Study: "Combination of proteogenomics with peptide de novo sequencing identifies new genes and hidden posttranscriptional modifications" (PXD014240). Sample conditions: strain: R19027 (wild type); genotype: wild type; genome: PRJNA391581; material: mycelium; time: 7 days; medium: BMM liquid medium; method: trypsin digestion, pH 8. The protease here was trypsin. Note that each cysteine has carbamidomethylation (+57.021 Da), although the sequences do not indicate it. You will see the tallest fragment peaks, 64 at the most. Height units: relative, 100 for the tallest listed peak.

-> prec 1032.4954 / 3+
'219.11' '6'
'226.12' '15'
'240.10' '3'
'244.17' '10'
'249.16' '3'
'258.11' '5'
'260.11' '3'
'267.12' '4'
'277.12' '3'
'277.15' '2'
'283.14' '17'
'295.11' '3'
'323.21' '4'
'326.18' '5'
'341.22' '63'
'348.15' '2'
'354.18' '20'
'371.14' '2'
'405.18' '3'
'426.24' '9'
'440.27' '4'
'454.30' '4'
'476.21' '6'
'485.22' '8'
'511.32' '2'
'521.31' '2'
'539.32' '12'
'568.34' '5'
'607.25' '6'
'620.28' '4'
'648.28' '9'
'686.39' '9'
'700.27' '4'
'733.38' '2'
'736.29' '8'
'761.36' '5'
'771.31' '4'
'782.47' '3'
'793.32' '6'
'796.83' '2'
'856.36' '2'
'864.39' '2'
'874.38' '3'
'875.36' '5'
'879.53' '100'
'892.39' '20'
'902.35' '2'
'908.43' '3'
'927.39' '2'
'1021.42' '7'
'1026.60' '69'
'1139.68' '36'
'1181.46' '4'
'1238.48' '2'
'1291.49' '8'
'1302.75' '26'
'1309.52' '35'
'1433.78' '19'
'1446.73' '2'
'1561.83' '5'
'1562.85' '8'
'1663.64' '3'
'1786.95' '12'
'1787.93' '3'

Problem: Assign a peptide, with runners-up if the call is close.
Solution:
- AFEQMEGVECGAPQGAMYLFPTINLPPK	0.99

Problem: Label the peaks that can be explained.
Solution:
219.11 b2
226.12 int. PQ
240.10 int. EQ-H2O
244.17 y2
249.16 int. YL-CO
258.11 int. EQ
260.11 int. QM
267.12 int. MY-CO
277.12 int. FE
277.15 int. YL
283.14 int. PQG
295.11 int. MY
323.21 y3-H2O
341.22 y3
348.15 b3
354.18 int. GAPQ
405.18 int. FEQ
426.24 int. PTIN
440.27 y8(2+)
454.30 y4
476.21 b4
485.22 int. PQGAM
539.32 int. PTINL
568.34 y5
607.25 b5
648.28 int. PQGAMY
736.29 b6
782.47 y7
793.32 b7
864.39 a8
874.38 b8-H2O
875.36 b8-NH3
879.53 y8
892.39 b8
1021.42 b9
1026.60 y9
1139.68 y10
1181.46 b10
1238.48 b11
1291.49 b12-H2O
1302.75 y11
1309.52 b12
1433.78 y12
1561.83 y14
1562.85 y14 13C
1786.95 y16

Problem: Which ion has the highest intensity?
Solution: m/z 879.53 = y8; the last 8 residues (PTINLPPK), charge 1+.